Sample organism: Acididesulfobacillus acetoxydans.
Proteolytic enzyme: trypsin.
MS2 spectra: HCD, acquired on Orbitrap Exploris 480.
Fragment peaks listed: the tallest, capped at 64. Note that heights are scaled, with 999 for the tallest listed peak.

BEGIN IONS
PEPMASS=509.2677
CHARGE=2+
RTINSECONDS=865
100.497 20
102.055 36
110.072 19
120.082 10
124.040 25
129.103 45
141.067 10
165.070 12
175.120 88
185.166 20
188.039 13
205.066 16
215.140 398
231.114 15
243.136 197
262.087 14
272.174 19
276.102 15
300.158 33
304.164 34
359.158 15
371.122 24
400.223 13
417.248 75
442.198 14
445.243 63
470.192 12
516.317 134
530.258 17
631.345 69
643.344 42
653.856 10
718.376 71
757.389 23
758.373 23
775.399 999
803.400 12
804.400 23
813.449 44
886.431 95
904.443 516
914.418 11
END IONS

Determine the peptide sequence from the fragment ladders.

Precursor m/z = 509.2677, charge = 2+, neutral mass = 1016.521 Da.

From the C-terminus, the y series, with water plus one proton (19.018) as its origin:
y1 175.120: +156.102 = R
y2 304.164: +129.044 = E
y3 417.248: +113.084 = L/I
y4 516.317: +99.069 = V
y5 631.345: +115.028 = D
y6 718.376: +87.031 = S
y7 775.399: +57.023 = G
y8 904.443: +129.044 = E
Remainder from the last y ion to MH+: 113.09 = L/I

Series: b; read from: N-terminus; start: a proton (1.007):
b2 243.136: +242.129 = a gap (could be E + L/I, or K + N, in either order)
b3 300.158: +57.022 = G

Assigned peptide IEGSDVLER, theoretical mass 1016.514 Da. Note that the steps do not separate L from I.

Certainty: 0.99
What each peak is: y1 = 175.120, y2 = 304.164, y3 = 417.248, y4 = 516.317, y5 = 631.345, y6 = 718.376, y7 = 775.399, y8 = 904.443, b2 = 243.136, b3 = 300.158, y3-NH3 = 400.223, y7-H2O = 757.389, y7-NH3 = 758.373, y8-H2O = 886.431, a2 = 215.140, int. GSDV = 359.158, imm(E) = 102.055
Probable co-eluting peptide: GM(ox)GILEEPR (2+, m/z 509.26): b2 = 205.066, b3 = 262.087, y2 = 272.174, y4 = 530.258, y5 = 643.344, y7 = 813.449